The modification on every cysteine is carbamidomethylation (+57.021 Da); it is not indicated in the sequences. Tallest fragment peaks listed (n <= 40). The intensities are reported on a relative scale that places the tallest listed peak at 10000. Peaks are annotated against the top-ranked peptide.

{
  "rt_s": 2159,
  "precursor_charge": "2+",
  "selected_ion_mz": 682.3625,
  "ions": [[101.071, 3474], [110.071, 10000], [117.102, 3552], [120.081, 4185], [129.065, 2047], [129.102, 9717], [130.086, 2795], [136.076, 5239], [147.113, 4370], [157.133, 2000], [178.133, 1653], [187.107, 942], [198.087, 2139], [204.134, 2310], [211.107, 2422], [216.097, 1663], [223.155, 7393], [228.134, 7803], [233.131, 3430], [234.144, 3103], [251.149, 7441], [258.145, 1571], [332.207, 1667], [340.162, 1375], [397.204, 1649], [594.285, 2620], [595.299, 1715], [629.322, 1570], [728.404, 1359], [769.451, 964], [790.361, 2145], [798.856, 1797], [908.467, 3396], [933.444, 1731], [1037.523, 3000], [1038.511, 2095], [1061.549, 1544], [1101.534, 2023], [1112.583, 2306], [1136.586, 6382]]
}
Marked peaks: 147.113 y1 +K | 1037.523 y10 | 1136.586 y11 +V | 228.134 b2 +VQ | 129.102 y1-H2O | 130.086 y1-NH3 | 258.145 y2-NH3 | 211.107 b2-NH3 | 101.071 imm. Q
What it could be:
1. VQVEAIEGGALQK, carrying a sodium ion in place of a proton (+21.982 Da) at an undetermined site: 40%
2. none of these: 60%
Precursor neutral mass: 1362.710 Da

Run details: Species of origin: Homo sapiens. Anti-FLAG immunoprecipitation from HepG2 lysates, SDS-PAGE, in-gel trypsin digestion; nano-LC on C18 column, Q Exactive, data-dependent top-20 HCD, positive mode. The sample: strain: HepG2; material: cells; genotype: FLAG-tagged Fam20C overexpression; extract: anti-FLAG immunoprecipitation, in-gel digest. Peptides were produced with trypsin as the protease. How were the spectra acquired? On Q Exactive, using HCD.